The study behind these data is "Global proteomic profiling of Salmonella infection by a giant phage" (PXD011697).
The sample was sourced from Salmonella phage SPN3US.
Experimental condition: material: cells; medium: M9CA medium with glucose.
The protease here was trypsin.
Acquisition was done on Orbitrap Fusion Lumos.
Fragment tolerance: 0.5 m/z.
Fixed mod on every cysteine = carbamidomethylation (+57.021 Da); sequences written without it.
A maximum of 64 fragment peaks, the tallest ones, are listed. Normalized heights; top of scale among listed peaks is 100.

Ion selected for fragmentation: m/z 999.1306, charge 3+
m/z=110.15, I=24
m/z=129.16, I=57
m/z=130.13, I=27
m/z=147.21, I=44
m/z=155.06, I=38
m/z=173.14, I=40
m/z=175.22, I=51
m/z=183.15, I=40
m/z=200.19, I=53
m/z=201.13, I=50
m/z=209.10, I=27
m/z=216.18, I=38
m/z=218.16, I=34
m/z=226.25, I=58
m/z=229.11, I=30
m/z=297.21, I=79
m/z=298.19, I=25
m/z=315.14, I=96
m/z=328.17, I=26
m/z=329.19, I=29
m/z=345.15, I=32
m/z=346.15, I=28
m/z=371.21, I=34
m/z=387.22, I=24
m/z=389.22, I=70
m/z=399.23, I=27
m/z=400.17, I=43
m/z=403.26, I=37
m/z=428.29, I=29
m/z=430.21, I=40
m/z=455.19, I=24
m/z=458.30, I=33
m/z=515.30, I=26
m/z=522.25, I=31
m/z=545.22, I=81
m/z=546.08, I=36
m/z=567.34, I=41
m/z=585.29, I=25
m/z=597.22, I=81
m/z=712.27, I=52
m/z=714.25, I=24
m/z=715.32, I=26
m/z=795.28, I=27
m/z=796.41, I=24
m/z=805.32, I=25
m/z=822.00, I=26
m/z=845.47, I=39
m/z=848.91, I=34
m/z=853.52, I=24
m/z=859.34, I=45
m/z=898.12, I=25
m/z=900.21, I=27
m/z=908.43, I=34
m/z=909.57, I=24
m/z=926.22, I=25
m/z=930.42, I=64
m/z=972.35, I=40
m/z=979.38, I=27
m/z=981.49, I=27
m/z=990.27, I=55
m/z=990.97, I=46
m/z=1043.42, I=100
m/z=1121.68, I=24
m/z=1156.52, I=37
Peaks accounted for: {"147.21": "y1", "403.26": "y3", "597.22": "y5", "712.27": "y6", "859.34": "y7", "430.21": "y7++", "972.35": "y8", "1043.42": "y9", "315.14": "b3", "428.29": "b4", "515.30": "b5", "173.14": "a2", "522.25": "y4-H2O or y9++", "110.15": "imm. H"}
Peptide candidates:
  VTNLSEQYQEM(+15.99)KDDLAAALM(+15.99)DGHQQK (confidence 90%)
Modified residues: oxidation on M11 and oxidation on M20 | Elemental formula: C124H199N35O47S2 | Calculated monoisotopic mass: 2994.3699 Da | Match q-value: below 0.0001 | Neutral mass: 2994.370 Da | Residues whose order the peaks leave open: V1-N3, E6-A17, G22-H23